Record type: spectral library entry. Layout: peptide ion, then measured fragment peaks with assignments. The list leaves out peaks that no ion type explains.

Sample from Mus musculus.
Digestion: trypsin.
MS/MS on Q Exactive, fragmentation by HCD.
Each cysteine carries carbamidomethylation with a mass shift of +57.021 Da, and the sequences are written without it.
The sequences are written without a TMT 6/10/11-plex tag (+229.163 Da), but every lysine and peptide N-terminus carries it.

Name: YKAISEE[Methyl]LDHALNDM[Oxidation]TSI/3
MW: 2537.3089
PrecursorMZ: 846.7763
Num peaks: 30
110.072 66 immonium H
132.102 4 y1
157.134 5 int AI-28
185.128 3 int AI
189.087 5 int TS
209.103 7 int HA
219.134 7 y2
225.098 5 int DH-28
230.077 4 int ND
230.170 28 whole tag
249.091 4 int M[Oxidation]T
253.093 6 int DH
263.069 3 int DM[Oxidation]
324.131 3 int DHA
365.239 3 a1
375.749 8 b2^2
393.234 4 b1
411.268 13 b3^2
467.811 17 b4^2
511.327 8 b5^2
575.848 29 b6^2
647.377 34 b7^2
703.919 15 b8^2
752.434 4 b9-18^2
761.432 100 b9^2
829.963 15 b10^2
865.481 8 b11^2
934.612 4 b4
1150.687 3 b6
1521.854 7 b9
Confidence: high

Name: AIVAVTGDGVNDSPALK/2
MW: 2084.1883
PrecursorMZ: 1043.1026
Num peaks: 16
230.171 100 whole tag
273.213 38 a1
301.208 84 b1
376.276 49 y1
386.297 30 a2
414.292 81 b2
485.367 7 a3
489.359 20 y2
513.361 60 b3
584.398 63 b4
657.449 32 y4
683.466 34 b5
744.483 38 y5
859.505 4 y6
956.563 6 b8
1129.651 6 y9
Confidence: very high

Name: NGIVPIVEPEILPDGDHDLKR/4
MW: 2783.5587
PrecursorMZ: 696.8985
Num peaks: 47
102.055 10 immonium E
110.072 4 immonium H
175.119 11 y1
183.149 27 int PI-28
197.129 5 int VP
199.108 24 int EP-28
201.123 4 int VE-28
209.092 4 int EP-18
211.144 23 int PI
215.139 4 int EI-28
227.103 64 int EP
229.118 6 int VE
230.170 12 whole tag
243.134 3 int EI
253.093 2 int DH
310.212 8 int IVP
323.234 11 y3^2
340.187 28 int PEI
344.213 5 b1
373.239 2 a2
385.135 3 int PDGD
401.235 20 b2
439.256 5 int PIVE
449.277 46 y5^2
453.271 3 int PEIL
486.324 18 a3
514.319 57 b3
526.295 3 y7-18^2
535.302 33 y7^2
585.391 6 a4
592.816 3 y8^2
613.387 100 b4
632.336 5 y9-18^2
637.222 3 int PDGDHD
641.341 42 y9^2
645.461 11 y3
710.442 3 b5
754.427 5 y11^2
760.489 2 y4
795.530 5 a6
823.524 23 b6
867.473 5 y13^2
897.548 7 y5
922.593 4 b7
1051.636 3 b8
1069.594 5 y7
1281.677 7 y9
Confidence: very high